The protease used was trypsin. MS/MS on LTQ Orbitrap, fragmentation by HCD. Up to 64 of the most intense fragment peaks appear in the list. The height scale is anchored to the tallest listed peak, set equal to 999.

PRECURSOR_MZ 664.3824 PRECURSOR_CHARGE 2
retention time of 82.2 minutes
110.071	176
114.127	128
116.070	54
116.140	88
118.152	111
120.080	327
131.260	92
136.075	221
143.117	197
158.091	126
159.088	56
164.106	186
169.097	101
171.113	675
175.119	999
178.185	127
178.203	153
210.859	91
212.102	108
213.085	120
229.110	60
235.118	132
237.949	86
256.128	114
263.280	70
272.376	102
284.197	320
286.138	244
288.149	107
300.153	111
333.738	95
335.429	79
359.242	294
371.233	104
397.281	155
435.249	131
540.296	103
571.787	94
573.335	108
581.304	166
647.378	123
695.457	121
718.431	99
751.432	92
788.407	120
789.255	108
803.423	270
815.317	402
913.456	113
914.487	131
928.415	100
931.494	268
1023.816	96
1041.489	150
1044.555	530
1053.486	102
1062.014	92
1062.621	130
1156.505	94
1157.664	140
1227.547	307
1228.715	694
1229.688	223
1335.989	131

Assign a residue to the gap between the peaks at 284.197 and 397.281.
It works out to 113.084, which fits leucine or isoleucine (L/I) (residue mass 113.084).

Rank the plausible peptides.
[Dimethyl]-AAILQTEVDALR
Probability correct: 0.90

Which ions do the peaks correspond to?
ion	m/z
y1	175.119
y3	359.242
y5	573.335
y7	803.423
y8	931.494
y9	1044.555
y10	1157.664
b2	171.113
b3	284.197
b4	397.281
y1-NH3	158.091
a2	143.117
internal-VDA	286.138
internal-DAL	300.153

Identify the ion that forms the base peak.
The peak at m/z 175.119 is the ion y1, which here means the last residue (R), charge 1+.

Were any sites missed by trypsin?
Missed cleavages: none.

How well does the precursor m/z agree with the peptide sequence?
The calculated m/z is 664.3826, so the error is -0.4 ppm.

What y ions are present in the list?
y1, y3, y5, y7, y8, y9 and y10.